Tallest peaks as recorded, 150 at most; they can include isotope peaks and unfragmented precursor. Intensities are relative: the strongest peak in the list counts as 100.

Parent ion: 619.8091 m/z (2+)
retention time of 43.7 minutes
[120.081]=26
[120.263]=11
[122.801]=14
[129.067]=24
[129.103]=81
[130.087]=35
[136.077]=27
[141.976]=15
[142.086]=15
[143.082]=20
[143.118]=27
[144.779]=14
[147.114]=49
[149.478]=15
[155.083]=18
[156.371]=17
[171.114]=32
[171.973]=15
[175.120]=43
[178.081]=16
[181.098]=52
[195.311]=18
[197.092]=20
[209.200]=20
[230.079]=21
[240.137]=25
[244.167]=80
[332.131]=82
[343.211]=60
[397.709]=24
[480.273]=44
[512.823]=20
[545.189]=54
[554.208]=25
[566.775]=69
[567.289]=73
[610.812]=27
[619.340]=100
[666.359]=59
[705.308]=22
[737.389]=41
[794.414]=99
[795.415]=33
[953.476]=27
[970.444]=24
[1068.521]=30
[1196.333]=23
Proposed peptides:
1. VAC(cm)IGAWHPAR, 0.99
Modifications: carboxymethylation on C3
Molecular formula: C55H83N17O14S
Theoretical neutral mass: 1237.6026 Da
Precursor mass error: +0.8 ppm
Cleavages seen: 8 of 10
Residues whose order the peaks leave open: V1-A2, P9-A10
Interpreted peaks:
* 175.120 = y1
* 343.211 = y3
* 480.273 = y4
* 666.359 = y5
* 737.389 = y6
* 794.414 = y7
* 397.709 = y7 2+
* 1068.521 = y9
* 171.114 = b2
* 332.131 = b3
* 143.118 = a2
* 610.812 = p-H2O 2+
* 795.415 = y7 isotope

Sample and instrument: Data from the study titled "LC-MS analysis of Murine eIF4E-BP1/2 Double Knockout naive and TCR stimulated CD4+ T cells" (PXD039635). Origin (species): Mus musculus. The proteins were cleaved with trypsin. Tandem mass spectra were obtained on Orbitrap Fusion.